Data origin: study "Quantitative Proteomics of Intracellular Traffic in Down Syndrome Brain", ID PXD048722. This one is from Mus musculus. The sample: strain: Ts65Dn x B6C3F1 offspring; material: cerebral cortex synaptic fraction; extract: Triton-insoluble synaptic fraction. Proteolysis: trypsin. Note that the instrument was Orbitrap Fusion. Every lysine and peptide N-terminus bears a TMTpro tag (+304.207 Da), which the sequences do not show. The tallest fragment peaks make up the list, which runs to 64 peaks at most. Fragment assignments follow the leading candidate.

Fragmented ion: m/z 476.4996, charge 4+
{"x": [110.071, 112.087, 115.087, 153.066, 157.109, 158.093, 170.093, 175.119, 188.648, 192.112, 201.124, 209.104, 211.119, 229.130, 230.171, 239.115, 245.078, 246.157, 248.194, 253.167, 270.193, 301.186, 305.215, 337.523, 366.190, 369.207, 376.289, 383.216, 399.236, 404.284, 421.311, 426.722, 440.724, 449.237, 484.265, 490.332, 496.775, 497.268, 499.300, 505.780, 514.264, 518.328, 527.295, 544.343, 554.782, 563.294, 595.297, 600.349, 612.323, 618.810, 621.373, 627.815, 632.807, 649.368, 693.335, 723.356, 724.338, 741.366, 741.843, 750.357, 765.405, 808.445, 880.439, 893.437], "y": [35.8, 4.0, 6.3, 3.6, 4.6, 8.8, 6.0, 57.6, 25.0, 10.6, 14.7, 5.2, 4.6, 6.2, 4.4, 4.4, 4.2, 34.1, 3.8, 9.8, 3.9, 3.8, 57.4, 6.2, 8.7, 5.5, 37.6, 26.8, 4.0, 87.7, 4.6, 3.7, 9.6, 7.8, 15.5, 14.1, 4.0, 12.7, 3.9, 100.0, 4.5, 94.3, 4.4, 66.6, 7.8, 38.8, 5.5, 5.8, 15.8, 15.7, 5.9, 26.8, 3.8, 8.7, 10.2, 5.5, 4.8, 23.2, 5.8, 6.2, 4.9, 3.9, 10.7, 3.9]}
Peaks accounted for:
mz,ion
110.07,H immonium
112.09,R-NH3 immonium
157.11,y1-H2O
158.09,y1-NH3
175.12,y1
192.11,y3++
209.10,HA internal
211.12,TH-CO internal
229.13,y2-NH3
239.12,TH internal
245.08,ED internal
246.16,y2
270.19,LR internal
305.22,whole tag
337.52,y8+++
366.19,y3-NH3
376.29,a1
383.22,y3
399.24,LRE internal
404.28,b1
440.72,y7-NH3++
449.24,y7++
484.27,y4
490.33,a2
496.78,y8-H2O++
497.27,y8-NH3++
505.78,y8++
514.26,EDLR internal
518.33,b2
527.30,LREQ internal
554.78,y9-NH3++
563.29,y9++
595.30,y5-NH3
612.32,y5
618.81,y10-H2O++
621.37,a3
627.82,y10++
649.37,b3
693.34,y11++
723.36,y6-H2O
724.34,y6-NH3
741.37,y6
741.84,y12-NH3++
750.36,y12++
880.44,y7-NH3
893.44,b5
Candidate peptides:
* VNMEDLREQTHAR, 99%
Molecular formula: C72[13C]7H132N24[15N]2O26S
Calculated monoisotopic mass: 1901.9702 Da
Precursor error: -0.5 ppm
Source protein: Septin-6 (Septin6, Q9R1T4)
Position in protein: 281-293
Stretches of unproven order: none